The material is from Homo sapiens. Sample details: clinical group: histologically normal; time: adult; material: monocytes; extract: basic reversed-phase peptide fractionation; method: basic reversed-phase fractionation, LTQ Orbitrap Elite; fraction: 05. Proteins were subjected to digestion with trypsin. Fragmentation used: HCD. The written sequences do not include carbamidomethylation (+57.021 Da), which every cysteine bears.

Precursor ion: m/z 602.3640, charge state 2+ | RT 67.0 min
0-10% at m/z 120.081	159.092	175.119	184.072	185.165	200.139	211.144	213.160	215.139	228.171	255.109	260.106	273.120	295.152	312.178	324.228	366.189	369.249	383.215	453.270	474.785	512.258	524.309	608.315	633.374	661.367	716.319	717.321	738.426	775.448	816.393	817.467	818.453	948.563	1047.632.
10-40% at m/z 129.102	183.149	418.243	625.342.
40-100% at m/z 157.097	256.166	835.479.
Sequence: (carb)-LVIPILEAHR (confident, 99%)
Mods: carbamylation on the N-terminus
Elemental formula: C55H94N16O14
Theoretical neutral mass: 1202.7135 Da
Share of listed intensity explained: 94%
Bond coverage: 9 of 9
Source protein: Dedicator of cytokinesis protein 8 (DOCK8, Q8NF50)
Position in protein: 1754-1763
Order taken from the database: none
Fragment annotation: y7 at 835.48; b2 at 256.17; b1 at 157.10; y5 at 625.34; a1 at 129.10; internal IP-CO at 183.15; y7^2 at 418.24; y1 at 175.12; y8 at 948.56; y6 at 738.43; y3 at 383.22; y7-NH3 at 818.45; internal IP at 211.14; y4 at 512.26; a2 at 228.17; internal VI-CO at 185.17; internal VI at 213.16; internal PILEAH at 661.37; y2-NH3 at 295.15; internal PILEA at 524.31; internal IPI at 324.23; y9 at 1047.63; b3 at 369.25; y3-NH3 at 366.19; y5-NH3 at 608.32; y2 at 312.18; y7-H2O at 817.47; internal PILE at 453.27; y8^2 at 474.79